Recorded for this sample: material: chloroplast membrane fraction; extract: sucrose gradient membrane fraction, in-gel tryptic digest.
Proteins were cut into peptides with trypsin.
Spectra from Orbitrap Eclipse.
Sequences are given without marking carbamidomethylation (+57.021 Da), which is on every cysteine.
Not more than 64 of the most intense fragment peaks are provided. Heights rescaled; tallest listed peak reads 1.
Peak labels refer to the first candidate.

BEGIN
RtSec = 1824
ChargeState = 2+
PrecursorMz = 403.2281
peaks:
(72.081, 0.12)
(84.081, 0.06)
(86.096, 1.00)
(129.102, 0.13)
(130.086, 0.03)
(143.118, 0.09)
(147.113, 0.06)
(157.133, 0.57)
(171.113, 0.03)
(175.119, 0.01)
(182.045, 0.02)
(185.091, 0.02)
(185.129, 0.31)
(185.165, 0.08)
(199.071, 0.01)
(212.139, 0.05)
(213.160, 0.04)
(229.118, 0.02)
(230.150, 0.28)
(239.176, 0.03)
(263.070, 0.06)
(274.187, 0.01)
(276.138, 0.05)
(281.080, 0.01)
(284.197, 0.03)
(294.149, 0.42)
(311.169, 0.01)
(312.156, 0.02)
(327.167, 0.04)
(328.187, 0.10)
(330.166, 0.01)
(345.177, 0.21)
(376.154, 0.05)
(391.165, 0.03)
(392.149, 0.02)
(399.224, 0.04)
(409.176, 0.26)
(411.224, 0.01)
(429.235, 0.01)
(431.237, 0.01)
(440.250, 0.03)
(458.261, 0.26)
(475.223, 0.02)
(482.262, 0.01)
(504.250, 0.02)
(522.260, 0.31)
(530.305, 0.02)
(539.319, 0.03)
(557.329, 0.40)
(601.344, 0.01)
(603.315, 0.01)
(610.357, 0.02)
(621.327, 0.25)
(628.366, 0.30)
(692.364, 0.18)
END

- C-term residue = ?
  The residue is lysine (K).

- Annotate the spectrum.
  imm(V) at 72.081, imm(K-NH3) at 84.081, imm(L/I) at 86.096, y1-H2O at 129.102, y1-NH3 at 130.086, internal AV-CO at 143.118, y1 at 147.113, a2 at 157.133, internal AV at 171.113, b2 at 185.129, internal VL-CO at 185.165, internal VL at 213.160, internal LD at 229.118, y2-CH4SO at 230.150, internal DM(+15.99) at 263.070, y2-H2O at 276.138, b3 at 284.197, y2 at 294.149, y5++ at 311.169, internal VLD at 328.187, y3-CH4SO at 345.177, internal LDM(+15.99) at 376.154, y3-H2O at 391.165, y3-NH3 at 392.149, internal AVLD at 399.224, y3 at 409.176, y4-CH4SO at 458.261, internal VLDM(+15.99) at 475.223, y4-H2O at 504.250, y4 at 522.260, y5-CH4SO at 557.329, y5-H2O at 603.315, y5 at 621.327, y6-CH4SO at 628.366, y6 at 692.364

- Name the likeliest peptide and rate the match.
  LAVLDM(+15.99)K
How sure: secure, 99%
Runners-up: none close

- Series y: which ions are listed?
  y1, y2, y3, y4, y5 and y6.

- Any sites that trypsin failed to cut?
  No.

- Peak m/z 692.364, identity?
  Ion y6 is the peak at m/z 692.364: the last 6 residues (AVLDMK), charge 1+.